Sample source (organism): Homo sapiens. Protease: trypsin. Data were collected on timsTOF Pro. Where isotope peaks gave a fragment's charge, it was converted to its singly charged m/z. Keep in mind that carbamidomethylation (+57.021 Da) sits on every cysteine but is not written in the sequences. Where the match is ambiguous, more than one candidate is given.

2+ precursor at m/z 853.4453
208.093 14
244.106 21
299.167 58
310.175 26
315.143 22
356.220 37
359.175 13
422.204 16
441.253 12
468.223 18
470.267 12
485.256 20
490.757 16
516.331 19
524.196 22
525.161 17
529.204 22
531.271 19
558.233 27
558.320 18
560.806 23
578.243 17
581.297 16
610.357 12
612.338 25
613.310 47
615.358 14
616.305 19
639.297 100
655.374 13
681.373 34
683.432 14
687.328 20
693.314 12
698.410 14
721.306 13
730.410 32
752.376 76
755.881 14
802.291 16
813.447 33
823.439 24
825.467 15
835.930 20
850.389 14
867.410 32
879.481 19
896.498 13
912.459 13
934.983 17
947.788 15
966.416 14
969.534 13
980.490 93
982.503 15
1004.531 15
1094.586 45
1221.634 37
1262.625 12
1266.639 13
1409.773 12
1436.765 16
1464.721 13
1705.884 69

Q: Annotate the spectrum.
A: b3 (299.17), y2 (310.18), b4-NH3 (468.22), b4 (485.26), y8(2+) (490.76), b5 (613.31), y5 (639.30), y6 (752.38), y7-NH3 (850.39), y7 (867.41), y8 (980.49), y10 (1221.63), y12 (1464.72), parent (1705.88)

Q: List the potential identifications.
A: LQGWQLIDLAEEYK
Confidence in the match: secure, 99%

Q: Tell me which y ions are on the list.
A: y2, y5, y6, y7, y8, y10 and y12.

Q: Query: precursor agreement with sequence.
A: Since the calculated m/z is 853.4434, the error works out to +2.2 ppm.

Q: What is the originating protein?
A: Phosphatidylinositol-3,5-bisphosphate 3-phosphatase MTMR6 (MTMR6, Q9Y217), residues 122 to 135.